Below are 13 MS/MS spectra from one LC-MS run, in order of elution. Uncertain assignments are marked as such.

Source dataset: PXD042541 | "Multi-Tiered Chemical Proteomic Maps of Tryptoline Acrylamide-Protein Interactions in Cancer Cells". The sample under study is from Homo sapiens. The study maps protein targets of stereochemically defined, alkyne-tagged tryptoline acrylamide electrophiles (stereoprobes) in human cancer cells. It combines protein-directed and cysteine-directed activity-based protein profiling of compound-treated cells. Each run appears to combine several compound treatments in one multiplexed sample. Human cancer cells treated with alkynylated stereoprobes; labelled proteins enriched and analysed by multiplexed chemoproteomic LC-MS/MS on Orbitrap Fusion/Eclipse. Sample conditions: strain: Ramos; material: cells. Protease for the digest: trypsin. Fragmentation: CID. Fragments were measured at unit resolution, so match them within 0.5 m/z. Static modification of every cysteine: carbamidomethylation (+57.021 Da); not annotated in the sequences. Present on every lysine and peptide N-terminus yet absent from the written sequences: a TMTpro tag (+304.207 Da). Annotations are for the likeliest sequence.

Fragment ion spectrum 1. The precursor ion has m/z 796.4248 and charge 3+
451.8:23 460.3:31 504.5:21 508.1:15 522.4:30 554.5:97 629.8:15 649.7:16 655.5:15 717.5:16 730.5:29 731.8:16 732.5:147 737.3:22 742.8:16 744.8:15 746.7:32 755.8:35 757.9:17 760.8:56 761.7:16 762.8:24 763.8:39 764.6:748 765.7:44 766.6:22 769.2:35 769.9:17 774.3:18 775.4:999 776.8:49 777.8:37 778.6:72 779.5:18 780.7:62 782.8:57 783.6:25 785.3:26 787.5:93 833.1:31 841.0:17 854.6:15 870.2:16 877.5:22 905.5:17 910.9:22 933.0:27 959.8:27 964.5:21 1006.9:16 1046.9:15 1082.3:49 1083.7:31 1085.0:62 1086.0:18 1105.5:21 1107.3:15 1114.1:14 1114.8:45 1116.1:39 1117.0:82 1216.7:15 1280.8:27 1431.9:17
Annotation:
  460.3 y4
  554.5 y8²⁺
  933.0 y16²⁺
  964.5 b14²⁺
Candidates, best first:
1. AM(+15.99)ETLNGAGDTGGKPSTR	90%
Modifications: oxidation on M2 | Matched intensity: 5%

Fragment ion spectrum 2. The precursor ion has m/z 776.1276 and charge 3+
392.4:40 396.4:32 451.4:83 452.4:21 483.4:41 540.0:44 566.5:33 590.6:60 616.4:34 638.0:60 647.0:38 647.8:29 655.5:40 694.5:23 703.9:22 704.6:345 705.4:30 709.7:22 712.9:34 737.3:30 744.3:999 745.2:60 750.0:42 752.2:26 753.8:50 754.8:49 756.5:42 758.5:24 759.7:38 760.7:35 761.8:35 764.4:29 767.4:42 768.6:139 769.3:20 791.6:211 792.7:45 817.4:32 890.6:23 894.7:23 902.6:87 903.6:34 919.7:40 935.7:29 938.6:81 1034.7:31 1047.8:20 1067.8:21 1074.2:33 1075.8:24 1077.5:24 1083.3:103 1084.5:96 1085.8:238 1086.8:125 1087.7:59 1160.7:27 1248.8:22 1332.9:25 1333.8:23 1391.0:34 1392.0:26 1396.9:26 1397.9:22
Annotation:
  451.4 y1
  452.4 y1 isotope
  566.5 y2
  647.0 b6²⁺
  694.5 y3
  704.6 b7²⁺
  768.6 b8²⁺
  791.6 y4
  792.7 y4 isotope
  902.6 y5-NH3
  903.6 y5-NH3 isotope
  919.7 y5
  938.6 b11²⁺
  1034.7 y6
  1248.8 y8
Candidates, best first:
1. KNNLTLDQPQDK	99%
Modifications: only the fixed ones | Matched intensity: 29%

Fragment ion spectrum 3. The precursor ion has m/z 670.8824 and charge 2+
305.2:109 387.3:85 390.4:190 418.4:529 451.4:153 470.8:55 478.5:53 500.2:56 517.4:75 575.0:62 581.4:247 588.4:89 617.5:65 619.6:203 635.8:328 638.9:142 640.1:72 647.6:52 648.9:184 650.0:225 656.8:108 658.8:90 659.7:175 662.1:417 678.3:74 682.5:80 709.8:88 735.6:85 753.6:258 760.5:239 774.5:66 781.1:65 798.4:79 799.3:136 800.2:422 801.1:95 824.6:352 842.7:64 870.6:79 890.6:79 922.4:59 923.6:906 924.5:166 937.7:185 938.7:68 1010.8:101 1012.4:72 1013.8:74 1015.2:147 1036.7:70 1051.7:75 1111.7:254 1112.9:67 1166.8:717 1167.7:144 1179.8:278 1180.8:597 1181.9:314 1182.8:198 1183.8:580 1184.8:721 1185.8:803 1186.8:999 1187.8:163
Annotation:
  387.3 y3-NH3
  390.4 a1
  418.4 b1
  517.4 y4
  581.4 b2
  588.4 y5
  662.1 precursor-H2O²⁺
  682.5 b3
  735.6 b4-H2O
  753.6 b4
  760.5 y7
  824.6 b5
  923.6 y8
  924.5 y8 isotope
  937.7 b6
  938.7 b6 isotope
  1051.7 b7
  1166.8 b8
  1167.7 b8 isotope
Candidates, best first:
1. IYTAALNDR	99%
Modifications: only the fixed ones | Matched intensity: 36%

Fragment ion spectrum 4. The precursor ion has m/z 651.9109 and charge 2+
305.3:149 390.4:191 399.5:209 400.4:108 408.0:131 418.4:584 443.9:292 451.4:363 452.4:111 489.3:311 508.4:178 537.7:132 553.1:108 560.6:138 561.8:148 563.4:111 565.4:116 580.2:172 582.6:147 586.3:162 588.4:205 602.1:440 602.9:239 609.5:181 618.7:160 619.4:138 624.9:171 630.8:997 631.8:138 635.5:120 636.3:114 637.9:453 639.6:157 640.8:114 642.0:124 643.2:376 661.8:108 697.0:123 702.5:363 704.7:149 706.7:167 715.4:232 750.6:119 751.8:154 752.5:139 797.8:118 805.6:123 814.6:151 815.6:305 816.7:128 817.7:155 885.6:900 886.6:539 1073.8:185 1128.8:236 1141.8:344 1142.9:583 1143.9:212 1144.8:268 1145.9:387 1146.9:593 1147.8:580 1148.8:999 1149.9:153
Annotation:
  390.4 a1
  418.4 b1
  489.3 b2
  588.4 b3
  643.2 precursor-H2O²⁺
  702.5 b4
  715.4 y6
  814.6 y7
  815.6 b5
  816.7 b5 isotope
  885.6 y8
  1128.8 b8
Candidates, best first:
1. IAVNIALER	99%
Modifications: only the fixed ones | Matched intensity: 24%

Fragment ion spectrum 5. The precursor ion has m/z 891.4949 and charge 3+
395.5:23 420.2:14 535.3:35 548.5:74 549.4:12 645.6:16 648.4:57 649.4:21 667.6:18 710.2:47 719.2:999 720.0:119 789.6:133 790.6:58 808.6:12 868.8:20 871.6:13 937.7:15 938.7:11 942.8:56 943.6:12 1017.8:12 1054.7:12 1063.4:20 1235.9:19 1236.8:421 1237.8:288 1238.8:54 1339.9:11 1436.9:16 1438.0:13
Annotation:
  395.5 y5²⁺
  548.5 y2
  549.4 y2 isotope
  645.6 b3
  710.2 y11-H2O²⁺
  719.2 y11²⁺
  789.6 y5
  808.6 b4
  937.7 b5
  938.7 b5 isotope
  942.8 b15²⁺
  1236.8 b9
  1237.8 b9 isotope
  1339.9 y10
  1436.9 y11
  1438.0 y11 isotope
Candidates, best first:
1. LQVYEGGGQPPPQDLPGSPK	90%
Modifications: only the fixed ones | Matched intensity: 82%

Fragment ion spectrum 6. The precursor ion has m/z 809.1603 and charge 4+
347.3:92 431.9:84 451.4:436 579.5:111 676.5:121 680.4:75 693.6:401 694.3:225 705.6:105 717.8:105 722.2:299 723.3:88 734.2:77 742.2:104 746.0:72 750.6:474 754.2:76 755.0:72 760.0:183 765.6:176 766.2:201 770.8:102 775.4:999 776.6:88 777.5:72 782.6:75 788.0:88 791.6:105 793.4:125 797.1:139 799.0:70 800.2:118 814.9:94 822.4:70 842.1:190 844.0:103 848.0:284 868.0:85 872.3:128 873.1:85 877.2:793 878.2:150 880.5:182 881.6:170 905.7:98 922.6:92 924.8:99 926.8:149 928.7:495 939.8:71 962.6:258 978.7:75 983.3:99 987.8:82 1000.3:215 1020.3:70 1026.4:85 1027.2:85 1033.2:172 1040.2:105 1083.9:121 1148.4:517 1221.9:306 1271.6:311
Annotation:
  347.3 y3²⁺
  451.4 y1
  579.5 y2
  676.5 y3-NH3
  680.4 b3
  693.6 y3
  880.5 b5
  1083.9 b16²⁺
  1148.4 b17²⁺
  1221.9 b18²⁺
  1271.6 b19²⁺
Candidates, best first:
1. FVESILSNNTTDDHCQEFVNQK	90%
Modifications: only the fixed ones | Matched intensity: 23%

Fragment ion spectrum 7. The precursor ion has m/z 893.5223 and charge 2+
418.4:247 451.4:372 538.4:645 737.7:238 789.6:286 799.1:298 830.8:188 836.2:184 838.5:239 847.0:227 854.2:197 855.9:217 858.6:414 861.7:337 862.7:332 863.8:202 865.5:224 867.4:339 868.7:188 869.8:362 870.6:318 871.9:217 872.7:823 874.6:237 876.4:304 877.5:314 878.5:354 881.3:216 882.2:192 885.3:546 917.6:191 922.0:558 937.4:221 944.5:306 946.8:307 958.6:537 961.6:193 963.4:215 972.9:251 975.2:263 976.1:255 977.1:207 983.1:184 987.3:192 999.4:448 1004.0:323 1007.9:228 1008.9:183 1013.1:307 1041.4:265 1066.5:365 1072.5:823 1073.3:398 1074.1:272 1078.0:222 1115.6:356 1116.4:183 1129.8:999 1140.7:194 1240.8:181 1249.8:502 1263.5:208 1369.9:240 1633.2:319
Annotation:
  418.4 b1
  451.4 y1
  538.4 y2
  867.4 y5
  1115.6 b7-H2O
  1116.4 b7-H2O isotope
Candidates, best first:
1. IELQMTLDSK	65%

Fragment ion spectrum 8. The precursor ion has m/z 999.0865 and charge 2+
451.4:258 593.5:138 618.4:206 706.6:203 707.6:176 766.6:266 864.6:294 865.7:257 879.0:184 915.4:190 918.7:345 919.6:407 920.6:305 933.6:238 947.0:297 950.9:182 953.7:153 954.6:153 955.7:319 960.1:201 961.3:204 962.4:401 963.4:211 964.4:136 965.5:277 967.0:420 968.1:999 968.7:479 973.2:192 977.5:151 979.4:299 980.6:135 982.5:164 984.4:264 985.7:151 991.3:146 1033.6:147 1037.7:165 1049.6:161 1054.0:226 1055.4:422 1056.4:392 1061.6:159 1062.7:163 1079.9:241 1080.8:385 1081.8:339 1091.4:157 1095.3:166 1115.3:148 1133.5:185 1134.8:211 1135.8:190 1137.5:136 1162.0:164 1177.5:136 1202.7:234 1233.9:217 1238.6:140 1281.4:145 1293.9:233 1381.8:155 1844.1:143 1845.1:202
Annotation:
  451.4 y1
  593.5 y3
  618.4 b3
  706.6 y4
  864.6 b5
  918.7 y6
  965.5 b6
  1061.6 b7-H2O
  1062.7 b7-NH3
Candidates, best first:
1. ALEFVTNPDIAAK	90%
Modifications: only the fixed ones | Matched intensity: 13%

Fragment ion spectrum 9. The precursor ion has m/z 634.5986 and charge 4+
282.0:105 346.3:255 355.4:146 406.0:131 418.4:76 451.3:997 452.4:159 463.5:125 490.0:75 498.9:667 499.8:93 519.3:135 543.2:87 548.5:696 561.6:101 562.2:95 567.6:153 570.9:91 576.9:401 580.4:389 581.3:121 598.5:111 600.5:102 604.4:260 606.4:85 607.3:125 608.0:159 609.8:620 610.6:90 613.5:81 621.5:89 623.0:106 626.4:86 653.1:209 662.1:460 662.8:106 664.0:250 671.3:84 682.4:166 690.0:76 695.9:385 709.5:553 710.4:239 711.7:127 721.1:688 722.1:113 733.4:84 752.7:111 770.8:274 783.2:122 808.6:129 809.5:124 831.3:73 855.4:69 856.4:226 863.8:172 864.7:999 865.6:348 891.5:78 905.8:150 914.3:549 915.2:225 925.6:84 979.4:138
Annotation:
  355.4 y3²⁺
  418.4 b1
  451.3 y1
  452.4 y1 isotope
  519.3 b2
  580.4 y2
  581.3 y2 isotope
  662.1 b9²⁺
  664.0 y8²⁺
  682.4 b3
  709.5 y3
  710.4 y3 isotope
  721.1 y9²⁺
  770.8 y10²⁺
  783.2 b11²⁺
  808.6 y4
  864.7 b12²⁺
  914.3 b13²⁺
  925.6 b5
Candidates, best first:
1. LTYQDAVNLQNYVEEK	99%
Modifications: only the fixed ones | Matched intensity: 45%

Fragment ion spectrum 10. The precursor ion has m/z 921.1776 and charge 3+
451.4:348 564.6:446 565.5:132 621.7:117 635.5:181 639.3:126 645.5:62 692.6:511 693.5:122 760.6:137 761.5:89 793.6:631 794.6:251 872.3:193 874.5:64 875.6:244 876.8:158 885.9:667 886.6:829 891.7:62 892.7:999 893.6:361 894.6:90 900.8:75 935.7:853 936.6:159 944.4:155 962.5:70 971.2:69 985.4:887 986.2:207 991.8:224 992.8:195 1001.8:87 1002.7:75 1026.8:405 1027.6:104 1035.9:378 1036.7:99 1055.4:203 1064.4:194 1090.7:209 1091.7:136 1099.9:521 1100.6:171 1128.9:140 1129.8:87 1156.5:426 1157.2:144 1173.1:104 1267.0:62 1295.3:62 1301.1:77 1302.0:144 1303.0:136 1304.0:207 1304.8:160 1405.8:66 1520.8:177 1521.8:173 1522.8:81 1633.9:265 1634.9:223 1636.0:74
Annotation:
  451.4 y1
  564.6 y2
  565.5 y2 isotope
  621.7 y9²⁺
  635.5 y3
  645.5 b3
  692.6 y4
  693.5 y4 isotope
  760.6 b4
  793.6 y5
  794.6 y5 isotope
  874.5 y6-H2O
  875.6 b5 or y6-NH3
  885.9 b12²⁺
  891.7 y13-H2O²⁺
  892.7 y6
  893.6 y6 isotope
  900.8 y13²⁺
  935.7 b13²⁺
  944.4 y14²⁺
  962.5 b6
  985.4 b14²⁺
  991.8 y7
  1001.8 y15²⁺
  1026.8 b15-H2O²⁺
  1035.9 b15²⁺
  1064.4 b16²⁺
  1090.7 b7 or b17-H2O²⁺
  1099.9 b17²⁺
  1128.9 y8
  1129.8 y8 isotope
  1156.5 b18²⁺
  1173.1 y18²⁺
  1405.8 b9
  1520.8 b10
  1521.8 b10 isotope
  1633.9 b11
  1634.9 b11 isotope
Candidates, best first:
1. LNLDDSQWEDIHVVTGALK	99%
Modifications: only the fixed ones | Matched intensity: 73%

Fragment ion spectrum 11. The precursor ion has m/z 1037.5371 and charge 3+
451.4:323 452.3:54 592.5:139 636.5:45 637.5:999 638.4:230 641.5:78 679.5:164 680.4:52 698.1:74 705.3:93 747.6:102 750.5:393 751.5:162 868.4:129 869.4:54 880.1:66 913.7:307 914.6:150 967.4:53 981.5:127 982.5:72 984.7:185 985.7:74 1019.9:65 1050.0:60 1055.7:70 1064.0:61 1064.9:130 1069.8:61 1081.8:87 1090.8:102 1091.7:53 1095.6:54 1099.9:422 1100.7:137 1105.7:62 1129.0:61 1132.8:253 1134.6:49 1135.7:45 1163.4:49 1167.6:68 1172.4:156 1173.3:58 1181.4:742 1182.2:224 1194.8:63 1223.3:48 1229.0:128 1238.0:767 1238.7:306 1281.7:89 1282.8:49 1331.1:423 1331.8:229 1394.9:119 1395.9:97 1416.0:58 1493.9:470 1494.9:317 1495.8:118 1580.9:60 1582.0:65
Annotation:
  451.4 y1 or a2
  592.5 b3
  637.5 y2
  638.4 y2 isotope
  679.5 b4
  680.4 b4 isotope
  747.6 b11²⁺
  750.5 y3
  751.5 y3 isotope
  913.7 y4
  914.6 y4 isotope
  984.7 y5
  985.7 y5 isotope
  1055.7 y6
  1064.0 b18²⁺
  1090.8 b19-H2O²⁺
  1099.9 b19²⁺
  1134.6 b8
  1172.4 b20-H2O²⁺
  1181.4 b20²⁺
  1229.0 b21-H2O²⁺
  1238.0 b21²⁺
  1281.7 b9
  1331.1 b22²⁺
  1394.9 b10
  1395.9 b10 isotope
  1493.9 b11
  1494.9 b11 isotope
  1580.9 b12
  1582.0 b12 isotope
Candidates, best first:
1. SSLSPDDQFLVSGSSDEAAYIWK	99%
Modifications: only the fixed ones | Matched intensity: 70%

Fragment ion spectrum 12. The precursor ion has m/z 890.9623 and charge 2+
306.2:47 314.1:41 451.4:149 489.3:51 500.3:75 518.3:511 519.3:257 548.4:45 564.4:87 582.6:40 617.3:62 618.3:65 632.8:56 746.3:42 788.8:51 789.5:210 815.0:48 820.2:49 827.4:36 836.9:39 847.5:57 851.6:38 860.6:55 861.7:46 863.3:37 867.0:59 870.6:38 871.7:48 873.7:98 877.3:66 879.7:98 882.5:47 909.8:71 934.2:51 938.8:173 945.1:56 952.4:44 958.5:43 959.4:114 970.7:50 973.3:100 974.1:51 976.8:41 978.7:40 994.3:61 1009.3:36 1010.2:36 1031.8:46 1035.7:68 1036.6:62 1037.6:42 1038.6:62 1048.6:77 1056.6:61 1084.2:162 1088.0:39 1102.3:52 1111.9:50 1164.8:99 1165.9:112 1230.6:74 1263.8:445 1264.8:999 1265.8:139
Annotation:
  306.2 y2
  500.3 y4-H2O
  518.3 y4
  617.3 y5
  860.6 a6
  870.6 b6-H2O
  1035.7 b7
  1164.8 b8
  1263.8 b9
Candidates, best first:
1. NSPATLFEVPDTW	90%
Modifications: only the fixed ones | Matched intensity: 23%

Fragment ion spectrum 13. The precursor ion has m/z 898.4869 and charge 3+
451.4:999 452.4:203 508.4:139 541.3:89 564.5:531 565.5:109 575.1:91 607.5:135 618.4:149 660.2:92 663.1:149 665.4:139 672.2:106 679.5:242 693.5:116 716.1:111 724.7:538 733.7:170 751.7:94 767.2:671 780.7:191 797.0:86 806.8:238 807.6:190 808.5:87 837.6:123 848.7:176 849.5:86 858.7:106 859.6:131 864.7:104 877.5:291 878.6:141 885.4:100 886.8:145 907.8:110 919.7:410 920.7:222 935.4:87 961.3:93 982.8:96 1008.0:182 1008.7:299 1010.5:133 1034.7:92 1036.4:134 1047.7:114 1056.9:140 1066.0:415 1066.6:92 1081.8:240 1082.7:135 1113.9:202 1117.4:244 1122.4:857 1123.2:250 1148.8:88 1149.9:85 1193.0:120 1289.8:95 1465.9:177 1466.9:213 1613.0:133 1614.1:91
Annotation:
  451.4 y1
  452.4 y1 isotope
  564.5 y2
  565.5 y2 isotope
  618.4 b8²⁺
  660.2 b9-H2O²⁺
  679.5 y3 or y8²⁺
  693.5 b3
  724.7 b10-H2O²⁺
  733.7 b10²⁺
  780.7 y4
  877.5 y5-H2O
  878.6 y5-H2O isotope
  919.7 b5
  920.7 b5 isotope
  1008.0 b14²⁺
  1034.7 b6
  1066.0 b15²⁺
  1081.8 y6
  1082.7 y6 isotope
  1122.4 b16²⁺
  1148.8 b7
  1465.9 b10
  1613.0 b11
  1614.1 b11 isotope
Candidates, best first:
1. QLFLIDNSTEFWDTDIK	99%
Modifications: only the fixed ones | Matched intensity: 54%